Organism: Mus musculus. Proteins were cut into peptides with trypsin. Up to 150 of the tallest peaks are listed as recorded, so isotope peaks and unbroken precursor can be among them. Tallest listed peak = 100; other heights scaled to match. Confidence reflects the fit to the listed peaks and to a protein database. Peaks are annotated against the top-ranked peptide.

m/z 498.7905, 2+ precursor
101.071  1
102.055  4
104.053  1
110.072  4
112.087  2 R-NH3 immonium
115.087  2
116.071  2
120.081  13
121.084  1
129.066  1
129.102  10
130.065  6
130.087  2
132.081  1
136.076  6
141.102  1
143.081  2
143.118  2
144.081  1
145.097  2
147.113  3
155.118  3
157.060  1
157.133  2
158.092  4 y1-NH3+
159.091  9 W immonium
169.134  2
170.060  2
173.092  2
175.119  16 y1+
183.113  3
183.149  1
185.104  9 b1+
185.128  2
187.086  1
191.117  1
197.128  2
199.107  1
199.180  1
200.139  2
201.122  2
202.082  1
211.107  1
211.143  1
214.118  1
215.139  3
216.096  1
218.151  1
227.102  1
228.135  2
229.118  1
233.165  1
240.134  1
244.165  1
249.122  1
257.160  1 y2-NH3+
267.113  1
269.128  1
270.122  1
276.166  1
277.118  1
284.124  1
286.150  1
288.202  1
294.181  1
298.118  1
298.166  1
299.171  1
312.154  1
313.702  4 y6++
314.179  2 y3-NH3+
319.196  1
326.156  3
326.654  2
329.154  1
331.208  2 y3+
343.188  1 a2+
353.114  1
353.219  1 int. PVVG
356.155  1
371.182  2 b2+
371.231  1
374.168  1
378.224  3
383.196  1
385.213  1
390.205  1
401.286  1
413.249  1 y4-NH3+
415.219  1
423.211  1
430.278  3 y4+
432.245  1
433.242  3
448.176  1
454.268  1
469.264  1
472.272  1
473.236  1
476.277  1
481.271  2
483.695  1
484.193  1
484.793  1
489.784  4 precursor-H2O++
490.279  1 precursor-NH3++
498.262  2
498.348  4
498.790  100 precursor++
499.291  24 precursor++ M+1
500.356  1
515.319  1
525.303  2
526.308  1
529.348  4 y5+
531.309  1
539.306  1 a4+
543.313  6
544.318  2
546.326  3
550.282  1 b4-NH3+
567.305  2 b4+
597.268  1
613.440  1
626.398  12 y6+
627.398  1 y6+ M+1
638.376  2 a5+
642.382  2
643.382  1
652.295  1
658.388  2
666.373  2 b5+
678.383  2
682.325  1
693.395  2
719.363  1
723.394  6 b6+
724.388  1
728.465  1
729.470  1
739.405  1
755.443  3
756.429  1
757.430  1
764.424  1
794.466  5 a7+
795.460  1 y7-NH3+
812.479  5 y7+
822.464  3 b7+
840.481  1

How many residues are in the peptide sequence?
It contains 8 residues.

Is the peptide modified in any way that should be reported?
Yes, list formylation on the N-terminus.

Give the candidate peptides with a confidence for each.
[Formyl]-RWPVVGVR
Estimated probability: 85%
Competing matches: other - 15%

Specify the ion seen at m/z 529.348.
Ion: y5+. m/z: 529.348. Corresponds to the last 5 residues (VVGVR), charge 1+.